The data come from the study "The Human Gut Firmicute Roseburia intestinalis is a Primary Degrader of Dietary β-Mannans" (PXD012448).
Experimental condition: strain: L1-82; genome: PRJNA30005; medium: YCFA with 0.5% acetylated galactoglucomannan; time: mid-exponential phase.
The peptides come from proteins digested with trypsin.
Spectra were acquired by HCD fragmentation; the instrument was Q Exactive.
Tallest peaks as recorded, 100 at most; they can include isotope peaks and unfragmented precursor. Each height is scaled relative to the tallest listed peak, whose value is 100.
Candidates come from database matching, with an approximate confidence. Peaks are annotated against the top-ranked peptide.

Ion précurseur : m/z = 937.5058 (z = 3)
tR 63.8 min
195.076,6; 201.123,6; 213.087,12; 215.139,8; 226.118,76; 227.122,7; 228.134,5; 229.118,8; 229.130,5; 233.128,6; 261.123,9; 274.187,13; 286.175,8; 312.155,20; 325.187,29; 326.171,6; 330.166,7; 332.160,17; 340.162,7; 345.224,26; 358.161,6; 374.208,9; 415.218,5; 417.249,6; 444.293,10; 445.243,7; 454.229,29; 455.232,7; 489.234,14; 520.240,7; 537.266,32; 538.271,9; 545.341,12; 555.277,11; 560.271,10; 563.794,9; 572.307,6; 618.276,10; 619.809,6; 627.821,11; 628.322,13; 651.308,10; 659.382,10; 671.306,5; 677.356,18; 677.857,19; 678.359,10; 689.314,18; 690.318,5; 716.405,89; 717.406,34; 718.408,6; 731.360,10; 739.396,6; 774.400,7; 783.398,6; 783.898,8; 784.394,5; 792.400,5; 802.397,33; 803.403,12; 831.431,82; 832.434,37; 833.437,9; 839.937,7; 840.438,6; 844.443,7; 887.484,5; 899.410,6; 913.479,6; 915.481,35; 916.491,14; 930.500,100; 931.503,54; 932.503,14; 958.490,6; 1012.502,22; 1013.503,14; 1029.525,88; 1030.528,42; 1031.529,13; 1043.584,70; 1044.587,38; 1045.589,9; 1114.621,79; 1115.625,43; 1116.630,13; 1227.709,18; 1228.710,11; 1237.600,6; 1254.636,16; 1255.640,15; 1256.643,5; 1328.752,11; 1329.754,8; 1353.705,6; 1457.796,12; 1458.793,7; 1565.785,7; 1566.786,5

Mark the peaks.
y2 = 274.187, y3 = 345.224, y4 = 444.293, y5 = 545.341, y6 = 659.382, y7 = 716.405, y8 = 831.431, y9 = 930.500, y10 = 1043.584, y11 = 1114.621, y12 = 1227.709, y13 = 1328.752, y14 = 1457.796, b3 = 332.160, b4 = 445.243, b5 = 560.271, b6 = 689.314, b7 = 802.397, b8 = 915.481, b9 = 1029.525, b11 = 1254.636, b12 = 1353.705, y9-NH3 = 913.479, b6-H2O = 671.306, b9-NH3 = 1012.502, b11-NH3 = 1237.600, b14-H2O = 1565.785, a4 = 417.249, a7 = 774.400, a8 = 887.484, internal-TV = 201.123, internal-TL = 215.139, internal-PQ = 226.118, internal-LN = 228.134, internal-ID = 229.118, internal-PY-CO = 233.128, internal-PY = 261.123, internal-TLA = 286.175, internal-VET-H2O = 312.155, internal-LNP = 325.187, internal-VET = 330.166, internal-NPQ = 340.162, internal-IDE = 358.161, internal-PYI = 374.208, internal-ETLA = 415.218, internal-PQVE = 454.229, internal-PYID = 489.234, internal-PQVET = 555.277, internal-PYIDE = 618.276, internal-PYIDEI = 731.360, internal-PQ 13C = 227.122, internal-PQVE 13C = 455.232, b6 13C = 690.318, y7 13C = 717.406, y7 13C2 = 718.408, b7 13C = 803.403, y8 13C = 832.434, y8 13C2 = 833.437, b8 13C = 916.491, y9 13C = 931.503, y9 13C2 = 932.503, b9-NH3 13C = 1013.503, b9 13C = 1030.528, b9 13C2 = 1031.529, y10 13C = 1044.587, y10 13C2 = 1045.589, y11 13C = 1115.625, y11 13C2 = 1116.630, y12 13C = 1228.710, b11 13C = 1255.640, b11 13C2 = 1256.643, y13 13C = 1329.754, y14 13C = 1458.793, b14-H2O 13C = 1566.786

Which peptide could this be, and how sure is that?
APYIDEILNPQVETLAIVDGNTVAVR, probability 0.99

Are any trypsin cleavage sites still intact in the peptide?
None present.

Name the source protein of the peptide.
Pyridoxal 5'-phosphate synthase subunit PdxT (pdxT, C7GBJ8), residues 177 to 202.

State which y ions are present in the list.
y2, y3, y4, y5, y6, y7, y8, y9, y10, y11, y12, y13 and y14.